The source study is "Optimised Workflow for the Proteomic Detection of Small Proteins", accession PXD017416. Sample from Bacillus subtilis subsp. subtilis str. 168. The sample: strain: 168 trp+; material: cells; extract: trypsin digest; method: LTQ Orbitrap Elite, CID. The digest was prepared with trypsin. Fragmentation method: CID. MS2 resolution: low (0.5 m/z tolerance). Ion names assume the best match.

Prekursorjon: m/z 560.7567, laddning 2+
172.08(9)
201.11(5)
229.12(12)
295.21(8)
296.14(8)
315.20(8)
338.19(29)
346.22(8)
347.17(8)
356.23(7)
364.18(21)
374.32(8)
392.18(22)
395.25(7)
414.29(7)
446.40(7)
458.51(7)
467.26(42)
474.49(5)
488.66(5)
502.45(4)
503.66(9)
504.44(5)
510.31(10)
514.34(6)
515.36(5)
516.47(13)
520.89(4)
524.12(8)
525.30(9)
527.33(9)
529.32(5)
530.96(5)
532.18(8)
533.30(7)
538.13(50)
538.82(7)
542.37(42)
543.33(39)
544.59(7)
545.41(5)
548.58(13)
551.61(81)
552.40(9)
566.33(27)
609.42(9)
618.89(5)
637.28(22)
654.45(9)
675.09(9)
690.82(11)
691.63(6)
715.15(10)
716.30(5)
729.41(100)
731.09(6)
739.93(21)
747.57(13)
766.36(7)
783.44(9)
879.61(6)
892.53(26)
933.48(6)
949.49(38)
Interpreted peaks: y2 (338.19) | y3 (467.26) | y4 (566.33) | y5 (729.41) | y6 (892.53) | y7 (949.49) | b2 (172.08) | b3 (229.12) | b4 (392.18) | b6 (654.45) | b7 (783.44) | b4-H2O (374.32) | a3 (201.11) | a4 (364.18) | precursor-H2O²⁺ (551.61)
Top candidate: (+57.02)-GGGYYVEYR 60%
Neutral mass: 1119.499 Da